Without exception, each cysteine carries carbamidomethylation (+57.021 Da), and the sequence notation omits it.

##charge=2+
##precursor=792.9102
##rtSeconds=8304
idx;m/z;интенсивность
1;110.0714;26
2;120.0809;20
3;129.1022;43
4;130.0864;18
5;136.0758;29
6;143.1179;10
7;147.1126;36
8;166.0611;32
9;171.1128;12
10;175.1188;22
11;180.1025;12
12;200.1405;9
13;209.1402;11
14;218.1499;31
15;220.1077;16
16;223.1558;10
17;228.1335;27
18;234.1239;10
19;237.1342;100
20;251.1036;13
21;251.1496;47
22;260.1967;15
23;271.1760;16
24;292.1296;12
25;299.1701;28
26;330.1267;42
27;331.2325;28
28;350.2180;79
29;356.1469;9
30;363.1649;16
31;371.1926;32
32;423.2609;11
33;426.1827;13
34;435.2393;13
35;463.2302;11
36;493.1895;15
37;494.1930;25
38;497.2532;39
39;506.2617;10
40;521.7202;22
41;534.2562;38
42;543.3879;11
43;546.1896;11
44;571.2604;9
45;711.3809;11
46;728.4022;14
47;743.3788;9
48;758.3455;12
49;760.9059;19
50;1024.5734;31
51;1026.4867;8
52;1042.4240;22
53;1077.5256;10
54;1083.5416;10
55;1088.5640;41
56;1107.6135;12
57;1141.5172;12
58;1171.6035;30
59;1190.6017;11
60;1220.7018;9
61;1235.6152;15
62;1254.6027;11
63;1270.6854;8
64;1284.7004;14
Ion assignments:
mz,ion
147.11,y1 +K
218.15,y2 +A
331.23,y3 +L
543.39,y5 +VI
1088.56,y10
1235.62,y11 +M(ox)
743.38,y13++ +HI
237.13,b2 +VH
350.22,b3 +I
497.25,b4 +M(ox)
1042.42,b9
521.72,b9++
1141.52,b10 +V
571.26,b10++
1254.60,b11 +I
129.10,y1-H2O
130.09,y1-NH3
200.14,y2-H2O
1024.57,y10-CH4SO
1171.60,y11-CH4SO
711.38,y13-CH4SO++
209.14,a2
760.91,precursor-CH4SO++
546.19,internal PDAM(ox)D
110.07,imm. H
Proposed peptides: {"VHIM(ox)PDAM(ox)DVILAK": "99%"}
Calculated mass: 1583.8051 Da
Backbone bonds with an ion: 9 of 13
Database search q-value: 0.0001
Protein match: Nebulin isoform X1 (neb, A0AC58GGB3)

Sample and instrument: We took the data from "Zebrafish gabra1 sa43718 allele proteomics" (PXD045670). The sample comes from Danio rerio. Proteomics of whole brain homogenates from zebrafish larvae carrying the gabra1 sa43718 nonsense allele compared with wildtype siblings. Pools of nine brains per genotype with two biological replicates were analysed to find proteins with abnormal expression after loss of gabra1 function. Experimental condition: material: whole brain homogenate. Protease used: trypsin. The data come from Q Exactive.